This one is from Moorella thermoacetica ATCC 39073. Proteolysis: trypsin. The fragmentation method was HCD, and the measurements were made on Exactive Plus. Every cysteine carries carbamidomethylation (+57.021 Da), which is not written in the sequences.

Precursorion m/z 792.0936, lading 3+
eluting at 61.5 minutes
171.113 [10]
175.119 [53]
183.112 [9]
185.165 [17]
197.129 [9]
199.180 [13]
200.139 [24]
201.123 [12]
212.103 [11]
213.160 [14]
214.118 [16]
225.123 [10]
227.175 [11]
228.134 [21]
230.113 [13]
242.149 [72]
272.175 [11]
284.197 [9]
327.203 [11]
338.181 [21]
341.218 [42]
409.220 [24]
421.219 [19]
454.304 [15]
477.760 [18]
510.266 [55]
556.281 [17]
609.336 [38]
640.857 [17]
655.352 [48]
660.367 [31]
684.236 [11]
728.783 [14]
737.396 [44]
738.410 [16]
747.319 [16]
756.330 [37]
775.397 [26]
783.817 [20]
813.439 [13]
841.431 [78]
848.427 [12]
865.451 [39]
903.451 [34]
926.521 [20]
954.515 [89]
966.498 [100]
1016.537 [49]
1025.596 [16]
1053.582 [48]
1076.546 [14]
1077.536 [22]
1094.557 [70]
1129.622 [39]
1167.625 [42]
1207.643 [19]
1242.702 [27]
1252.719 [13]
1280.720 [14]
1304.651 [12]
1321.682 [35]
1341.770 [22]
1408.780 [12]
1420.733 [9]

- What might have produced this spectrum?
  GRVNEVWLVNLQTQQVTAYR
Assignment confidence: 99%

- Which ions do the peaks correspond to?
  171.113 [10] unassigned
175.119 [53] y1
183.112 [9] internal VT-H2O
185.165 [17] internal LV-CO
197.129 [9] unassigned
199.180 [13] unassigned
200.139 [24] internal NL-CO
201.123 [12] internal VT
212.103 [11] internal QT-H2O
213.160 [14] internal LV
214.118 [16] internal VN
225.123 [10] unassigned
227.175 [11] unassigned
228.134 [21] internal NL
230.113 [13] internal QT
242.149 [72] internal LQ
272.175 [11] unassigned
284.197 [9] unassigned
327.203 [11] internal LVN
338.181 [21] y2
341.218 [42] unassigned
409.220 [24] y3
421.219 [19] b7++
454.304 [15] unassigned
477.760 [18] b8++
510.266 [55] y4
556.281 [17] b5
609.336 [38] y5
640.857 [17] b11++
655.352 [48] b6
660.367 [31] unassigned
684.236 [11] unassigned
728.783 [14] unassigned
737.396 [44] y6
738.410 [16] unassigned
747.319 [16] unassigned
756.330 [37] unassigned
775.397 [26] unassigned
783.817 [20] unassigned
813.439 [13] a7
841.431 [78] b7
848.427 [12] y7-NH3
865.451 [39] y7
903.451 [34] unassigned
926.521 [20] a8
954.515 [89] b8
966.498 [100] y8
1016.537 [49] unassigned
1025.596 [16] unassigned
1053.582 [48] b9
1076.546 [14] y9-H2O
1077.536 [22] y9-NH3
1094.557 [70] y9
1129.622 [39] unassigned
1167.625 [42] b10
1207.643 [19] y10
1242.702 [27] unassigned
1252.719 [13] a11
1280.720 [14] b11
1304.651 [12] y11-NH3
1321.682 [35] y11
1341.770 [22] unassigned
1408.780 [12] b12
1420.733 [9] unassigned

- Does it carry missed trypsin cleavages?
  1: after R2.

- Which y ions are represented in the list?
  y1, y2, y3, y4, y5, y6, y7, y8, y9, y10 and y11.

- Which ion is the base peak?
  The ion observed at m/z 966.498 is y8. It represents the last 8 residues (TQQVTAYR), charge 1+.